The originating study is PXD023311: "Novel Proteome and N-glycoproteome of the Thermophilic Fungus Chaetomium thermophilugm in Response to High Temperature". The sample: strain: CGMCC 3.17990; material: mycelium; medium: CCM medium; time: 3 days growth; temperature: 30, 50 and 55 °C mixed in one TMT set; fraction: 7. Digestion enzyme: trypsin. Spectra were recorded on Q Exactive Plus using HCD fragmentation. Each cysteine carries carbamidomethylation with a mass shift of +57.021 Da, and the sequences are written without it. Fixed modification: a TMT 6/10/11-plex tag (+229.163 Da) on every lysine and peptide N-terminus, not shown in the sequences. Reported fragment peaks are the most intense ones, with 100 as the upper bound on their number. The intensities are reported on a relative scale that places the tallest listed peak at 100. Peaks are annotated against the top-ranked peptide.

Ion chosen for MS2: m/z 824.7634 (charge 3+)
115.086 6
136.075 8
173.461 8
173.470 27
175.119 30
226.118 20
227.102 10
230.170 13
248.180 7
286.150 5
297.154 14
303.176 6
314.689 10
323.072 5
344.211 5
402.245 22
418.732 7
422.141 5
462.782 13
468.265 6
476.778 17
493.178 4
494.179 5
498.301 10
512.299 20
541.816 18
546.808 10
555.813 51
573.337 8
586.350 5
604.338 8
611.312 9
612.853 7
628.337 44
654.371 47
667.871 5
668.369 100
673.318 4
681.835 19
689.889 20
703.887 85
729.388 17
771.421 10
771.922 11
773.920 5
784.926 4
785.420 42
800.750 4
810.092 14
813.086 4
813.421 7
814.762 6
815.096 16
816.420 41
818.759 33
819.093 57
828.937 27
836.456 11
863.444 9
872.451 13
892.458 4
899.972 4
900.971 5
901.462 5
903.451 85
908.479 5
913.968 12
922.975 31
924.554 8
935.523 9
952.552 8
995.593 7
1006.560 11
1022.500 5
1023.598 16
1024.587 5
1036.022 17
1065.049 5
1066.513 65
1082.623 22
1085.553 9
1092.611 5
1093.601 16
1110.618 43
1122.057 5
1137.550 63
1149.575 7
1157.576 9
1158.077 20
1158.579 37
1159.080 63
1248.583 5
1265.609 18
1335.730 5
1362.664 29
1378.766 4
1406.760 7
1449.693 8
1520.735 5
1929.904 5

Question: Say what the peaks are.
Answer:
175.12	y1
303.18	y2
402.25	y3
628.34	y5
729.39	y6
816.42	y7
903.45	y8
1066.51	y9
1137.55	y10
1265.61	y11
1362.66	y12
681.84	y12(2+)
1449.69	y13
1520.74	y14
344.21	b1
314.69	b3(2+)
952.55	b7
476.78	b7(2+)
512.30	b8(2+)
1110.62	b9
555.81	b9(2+)
604.34	b10(2+)
1335.73	b11
668.37	b11(2+)
1406.76	b12
703.89	b12(2+)
785.42	b13(2+)
828.94	b14(2+)
872.45	b15(2+)
922.98	b16(2+)
1036.02	b18(2+)
1085.55	b19(2+)
1149.58	b20(2+)
286.15	y2-17
611.31	y5-17
1248.58	y11-17
673.32	y12-17(2+)
836.46	b6-17
418.73	b6-17(2+)
935.52	b7-17
468.27	b7-17(2+)
1006.56	b8-17
1092.61	b9-18
1093.60	b9-17
546.81	b9-18(2+)
863.44	b15-18(2+)
913.97	b16-18(2+)
924.55	a7
1082.62	a9
1378.77	a12
818.76	prec-18(3+)
819.09	prec-17(3+)
226.12	int PQ
227.10	int PE
297.15	int PQA
136.08	imm. Y
230.17	whole tag

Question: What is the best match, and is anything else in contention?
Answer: NQRPGAVASPQAYSSTPEVQR (0.99)

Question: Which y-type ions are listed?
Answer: y1, y2, y3, y5, y6, y7, y8, y9, y10, y11, y12, y13 and y14.

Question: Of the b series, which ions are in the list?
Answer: b1, b3, b7, b8, b9, b10, b11, b12, b13, b14, b15, b16, b18, b19 and b20.